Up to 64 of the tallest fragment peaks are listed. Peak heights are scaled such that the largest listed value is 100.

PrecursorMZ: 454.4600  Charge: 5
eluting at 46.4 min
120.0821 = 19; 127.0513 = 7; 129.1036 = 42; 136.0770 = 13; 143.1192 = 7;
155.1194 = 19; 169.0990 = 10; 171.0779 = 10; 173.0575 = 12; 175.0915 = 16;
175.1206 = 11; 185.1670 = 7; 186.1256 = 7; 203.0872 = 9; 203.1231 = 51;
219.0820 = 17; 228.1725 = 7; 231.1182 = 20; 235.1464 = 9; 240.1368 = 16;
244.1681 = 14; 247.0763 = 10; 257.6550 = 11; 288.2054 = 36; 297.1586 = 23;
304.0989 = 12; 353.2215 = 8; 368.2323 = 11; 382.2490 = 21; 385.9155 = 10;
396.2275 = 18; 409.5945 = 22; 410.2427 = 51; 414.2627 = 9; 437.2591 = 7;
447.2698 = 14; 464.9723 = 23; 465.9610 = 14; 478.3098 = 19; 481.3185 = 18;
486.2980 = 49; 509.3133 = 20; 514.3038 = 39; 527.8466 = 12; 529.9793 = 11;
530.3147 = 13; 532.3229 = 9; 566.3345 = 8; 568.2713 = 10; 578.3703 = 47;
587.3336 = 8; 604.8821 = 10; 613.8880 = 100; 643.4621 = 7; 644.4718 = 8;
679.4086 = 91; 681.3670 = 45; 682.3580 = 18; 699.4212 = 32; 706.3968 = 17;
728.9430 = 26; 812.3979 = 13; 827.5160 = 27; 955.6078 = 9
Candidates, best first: {"LPAAGVGDMVMATVKKGKPELR": "98%"}
Molecular formula: C99H174N28O28S2 | Theoretical neutral mass: 2267.2494 Da | Explained intensity: 78% | From protein: Large ribosomal subunit protein uL14 (RPL23, P62829) | Organism: Homo sapiens
What each peak is: 175.1206 is y1, 288.2054 is y2, 514.3038 is y4, 257.6550 is y4^2+, 699.4212 is y6, 827.5160 is y7, 414.2627 is y7^2+, 955.6078 is y8, 478.3098 is y8^2+, 527.8466 is y9^2+, 578.3703 is y10^2+, 385.9155 is y10^3+, 613.8880 is y11^2+, 409.5945 is y11^3+, 679.4086 is y12^2+, 728.9430 is y13^2+, 486.2980 is y13^3+, 529.9793 is y14^3+, 587.3336 is y16^3+, 353.2215 is b4, 410.2427 is b5, 509.3133 is b6, 566.3345 is b7, 681.3670 is b8, 812.3979 is b9, 604.8821 is y11-18^2+, 382.2490 is a5, 481.3185 is a6, 169.0990 is internal PA, 173.0575 is internal GD, 175.0915 is internal MA-28, 186.1256 is internal KG, 203.0872 is internal MA, 203.1231 is internal MV-28, 219.0820 is internal DM-28, 228.1725 is internal VK, 231.1182 is internal MV, 240.1368 is internal PAA, 247.0763 is internal DM, 297.1586 is internal PAAG, 304.0989 is internal GDM, 396.2275 is internal PAAGV, 530.3147 is y14^3+ 13C

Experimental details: Taxonomy: Homo sapiens. Digestion of the proteins employed trypsin. Fragmentation used: HCD.